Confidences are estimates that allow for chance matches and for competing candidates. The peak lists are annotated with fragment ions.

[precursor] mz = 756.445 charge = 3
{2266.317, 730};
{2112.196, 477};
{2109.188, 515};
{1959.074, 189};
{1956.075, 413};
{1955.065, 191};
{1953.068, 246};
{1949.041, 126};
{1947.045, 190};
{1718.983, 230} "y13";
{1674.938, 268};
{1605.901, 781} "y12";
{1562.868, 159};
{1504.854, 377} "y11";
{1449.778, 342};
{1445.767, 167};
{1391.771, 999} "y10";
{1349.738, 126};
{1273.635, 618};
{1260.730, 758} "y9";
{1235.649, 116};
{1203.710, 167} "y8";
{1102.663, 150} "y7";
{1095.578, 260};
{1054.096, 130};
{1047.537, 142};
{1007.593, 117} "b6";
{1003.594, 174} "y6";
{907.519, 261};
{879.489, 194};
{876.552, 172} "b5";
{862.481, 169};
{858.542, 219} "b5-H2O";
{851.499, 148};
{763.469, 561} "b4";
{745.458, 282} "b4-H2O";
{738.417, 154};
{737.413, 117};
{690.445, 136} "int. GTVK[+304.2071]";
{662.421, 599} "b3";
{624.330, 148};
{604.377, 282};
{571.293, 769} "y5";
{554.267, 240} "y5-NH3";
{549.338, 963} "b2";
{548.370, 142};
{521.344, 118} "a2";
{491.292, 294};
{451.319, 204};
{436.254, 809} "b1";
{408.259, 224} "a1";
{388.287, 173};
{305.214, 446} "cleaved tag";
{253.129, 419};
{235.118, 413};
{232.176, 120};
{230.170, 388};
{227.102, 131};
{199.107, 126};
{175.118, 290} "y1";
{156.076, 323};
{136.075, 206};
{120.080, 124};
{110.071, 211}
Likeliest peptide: [+304.2071]-MLITIMGTVK[+304.2071]PNANR
Estimated confidence: 99%
Explained intensity: 49%; Bond coverage: 11 of 14; Source protein: Galectin-3 (Lgals3, P16110); Organism: Mus musculus; Neutral mass: 2266.313 Da

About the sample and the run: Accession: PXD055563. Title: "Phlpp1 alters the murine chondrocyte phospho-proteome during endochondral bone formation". Sample organism: Mus musculus. Conditions of this sample: material: chondrocytes; extract: total protein (unenriched); fraction: 02. The proteins had been digested by trypsin. Acquisition instrument: Orbitrap Fusion Lumos.